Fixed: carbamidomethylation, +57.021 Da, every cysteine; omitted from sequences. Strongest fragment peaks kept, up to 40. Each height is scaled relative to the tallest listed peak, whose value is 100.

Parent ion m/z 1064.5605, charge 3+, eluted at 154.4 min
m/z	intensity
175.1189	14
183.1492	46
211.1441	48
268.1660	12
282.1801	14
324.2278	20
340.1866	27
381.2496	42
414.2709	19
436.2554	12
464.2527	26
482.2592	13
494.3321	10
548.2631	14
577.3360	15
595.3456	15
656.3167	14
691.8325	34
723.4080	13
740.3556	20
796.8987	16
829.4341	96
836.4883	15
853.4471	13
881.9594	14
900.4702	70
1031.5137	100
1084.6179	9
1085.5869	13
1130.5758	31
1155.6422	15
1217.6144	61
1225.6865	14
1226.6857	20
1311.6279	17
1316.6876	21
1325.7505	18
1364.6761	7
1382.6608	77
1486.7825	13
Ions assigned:
y_1+: 175.1189
PL-CO internal: 183.1492
PL internal: 211.1441
APL internal: 282.1801
PLL internal: 324.2278
PLLG internal: 381.2496
b_5-H2O+: 464.2527
b_5+: 482.2592
PLLGL internal: 494.3321
y_5+: 548.2631
b_6-H2O+: 577.3360
b_6+: 595.3456
b_8+: 723.4080
y_8+: 829.4341
b_9+: 836.4883
y_9+: 900.4702
y_10+: 1031.5137
y_11+: 1130.5758
y_12+: 1217.6144
b_13+: 1311.6279
y_13+: 1316.6876
b_14+: 1382.6608
y_15+: 1486.7825
Candidate peptides:
1. EPVGVIGALCADEAPLLGLVSVMAPAIAMGNR: 0.70
2. PEVGVIGALCADEAPLLGLVSVMAPAIAMGNR: 0.20
Two adjacent residues could be the other way round.

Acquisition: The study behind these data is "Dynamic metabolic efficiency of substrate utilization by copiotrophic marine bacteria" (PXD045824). Organisms in this study: Alteromonas macleodii and Ruegeria pomeroyi DSS-3. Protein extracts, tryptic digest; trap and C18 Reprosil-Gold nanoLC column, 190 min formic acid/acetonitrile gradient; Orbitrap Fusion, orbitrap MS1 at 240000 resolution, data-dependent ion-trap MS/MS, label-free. The sample: strain: DSS-3; material: cells; medium: glucose + acetate. Protease for the digest: trypsin. Spectrometer: Orbitrap Fusion.